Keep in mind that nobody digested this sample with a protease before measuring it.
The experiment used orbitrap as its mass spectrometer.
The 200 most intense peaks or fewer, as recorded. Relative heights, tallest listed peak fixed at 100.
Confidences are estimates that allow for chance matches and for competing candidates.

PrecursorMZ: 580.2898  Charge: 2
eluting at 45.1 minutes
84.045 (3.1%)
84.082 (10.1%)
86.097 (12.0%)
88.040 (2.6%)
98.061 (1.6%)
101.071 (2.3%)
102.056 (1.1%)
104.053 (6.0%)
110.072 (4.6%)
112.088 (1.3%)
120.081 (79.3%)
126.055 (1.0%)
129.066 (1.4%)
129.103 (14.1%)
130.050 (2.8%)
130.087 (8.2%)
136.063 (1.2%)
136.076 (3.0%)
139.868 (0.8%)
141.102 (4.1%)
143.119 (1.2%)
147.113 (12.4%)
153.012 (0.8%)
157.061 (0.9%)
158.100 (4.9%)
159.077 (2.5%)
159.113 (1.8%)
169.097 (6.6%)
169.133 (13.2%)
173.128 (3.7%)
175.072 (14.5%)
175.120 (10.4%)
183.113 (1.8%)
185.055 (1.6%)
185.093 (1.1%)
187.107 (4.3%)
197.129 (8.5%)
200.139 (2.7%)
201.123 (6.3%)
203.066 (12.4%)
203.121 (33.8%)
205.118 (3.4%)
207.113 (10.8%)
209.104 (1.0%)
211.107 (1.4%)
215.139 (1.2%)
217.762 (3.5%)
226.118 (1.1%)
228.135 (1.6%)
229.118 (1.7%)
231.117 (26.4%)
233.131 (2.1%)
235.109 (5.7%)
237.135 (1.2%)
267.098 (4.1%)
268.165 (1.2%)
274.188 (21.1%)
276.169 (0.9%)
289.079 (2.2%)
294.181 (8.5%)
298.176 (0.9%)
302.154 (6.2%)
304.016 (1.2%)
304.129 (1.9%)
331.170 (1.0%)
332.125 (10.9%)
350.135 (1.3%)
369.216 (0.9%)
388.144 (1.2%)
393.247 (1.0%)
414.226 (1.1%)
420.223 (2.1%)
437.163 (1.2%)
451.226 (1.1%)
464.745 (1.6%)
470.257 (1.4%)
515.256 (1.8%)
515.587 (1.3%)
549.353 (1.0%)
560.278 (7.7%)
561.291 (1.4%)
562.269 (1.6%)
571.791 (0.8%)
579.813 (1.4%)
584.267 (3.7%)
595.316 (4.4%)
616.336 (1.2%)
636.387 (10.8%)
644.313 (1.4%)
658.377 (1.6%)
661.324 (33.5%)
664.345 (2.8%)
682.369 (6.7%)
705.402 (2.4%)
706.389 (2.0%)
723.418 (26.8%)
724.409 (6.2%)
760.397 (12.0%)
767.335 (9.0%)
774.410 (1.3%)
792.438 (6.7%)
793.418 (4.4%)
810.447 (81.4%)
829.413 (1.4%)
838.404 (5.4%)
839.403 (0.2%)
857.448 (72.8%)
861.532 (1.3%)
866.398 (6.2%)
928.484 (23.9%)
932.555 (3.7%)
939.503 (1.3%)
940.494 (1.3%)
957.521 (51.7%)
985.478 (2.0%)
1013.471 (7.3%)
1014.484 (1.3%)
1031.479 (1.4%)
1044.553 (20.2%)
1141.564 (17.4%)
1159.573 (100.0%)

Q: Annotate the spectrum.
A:
- 147.113: y1 +K
- 294.181: y2 +F
- 393.247: y3 +V
- 549.353: y4 +R
- 636.387: y5 +S
- 723.418: y6 +S
- 810.447: y7 +S
- 957.521: y8 +F
- 1044.553: y9 +S
- 203.066: b2 +DS
- 350.135: b3 +F
- 437.163: b4 +S
- 767.335: b7 +SSR
- 866.398: b8 +V
- 1013.471: b9 +F
- 129.103: y1-H2O
- 130.087: y1-NH3
- 276.169: y2-H2O
- 705.402: y6-H2O
- 706.389: y6-NH3
- 792.438: y7-H2O
- 793.418: y7-NH3
- 939.503: y8-H2O
- 940.494: y8-NH3
- 470.257: y8-H2O^2
- 185.055: b2-H2O
- 332.125: b3-H2O
- 88.040: a1
- 175.072: a2
- 838.404: a8
- 985.478: a9
- 1159.573: precursor
- 331.170: internal-SSR
- 84.082: K-NH3 immonium
- 112.088: R-NH3 immonium
- 120.081: F immonium
- 839.403: a8 isotope

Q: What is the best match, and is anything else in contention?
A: DSFSSSRVFK (firm, 99%)